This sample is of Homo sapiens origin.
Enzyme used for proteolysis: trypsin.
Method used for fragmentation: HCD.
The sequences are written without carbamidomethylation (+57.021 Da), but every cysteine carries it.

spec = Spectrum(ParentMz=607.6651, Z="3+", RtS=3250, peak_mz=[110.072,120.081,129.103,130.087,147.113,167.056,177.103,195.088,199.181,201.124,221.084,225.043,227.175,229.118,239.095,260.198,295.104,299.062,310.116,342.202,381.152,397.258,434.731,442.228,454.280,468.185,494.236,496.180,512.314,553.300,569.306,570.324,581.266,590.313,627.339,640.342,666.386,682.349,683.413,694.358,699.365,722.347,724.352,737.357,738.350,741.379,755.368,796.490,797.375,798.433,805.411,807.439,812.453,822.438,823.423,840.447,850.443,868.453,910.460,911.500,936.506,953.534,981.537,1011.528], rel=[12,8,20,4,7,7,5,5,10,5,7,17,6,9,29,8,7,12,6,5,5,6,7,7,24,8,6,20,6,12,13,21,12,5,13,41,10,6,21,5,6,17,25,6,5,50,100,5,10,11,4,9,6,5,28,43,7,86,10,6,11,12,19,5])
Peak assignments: {"y7": 755.37, "y8": 868.45, "b6": 741.38, "b7": 840.45, "y6": 640.34, "b7-NH3": 823.42, "b6-NH3": 724.35, "y4": 454.28, "y1-H2O": 129.10, "y9": 981.54, "b5": 627.34, "y5": 569.31, "b8": 953.53, "imm. H": 110.07, "b8-NH3": 936.51, "int(LL-CO)": 199.18, "int(LD)": 229.12, "y2": 260.20, "y8 2+": 434.73, "y1": 147.11, "y8-H2O": 850.44, "int(LDNV)": 442.23, "int(LL)": 227.18, "y3": 397.26, "b4": 512.31, "y7-H2O": 737.36, "int(DGH)": 310.12, "a7": 812.45, "y7-NH3": 738.35, "int(LD-CO)": 201.12, "int(LLD)": 342.20, "int(GH)": 195.09, "b7-H2O": 822.44, "int(ADGH)": 381.15, "y1-NH3": 130.09}
Proposed peptides:
1. (ac)-DLKLDNVLLDADGHIK | 99%
Chemical formula: C80H133N21O27
Share of listed intensity explained: 67%
Source protein: Protein kinase C zeta type (PRKCZ, Q05513)
Observed mass: 1819.973 Da
Order not fixed by the main ion series: D1-L4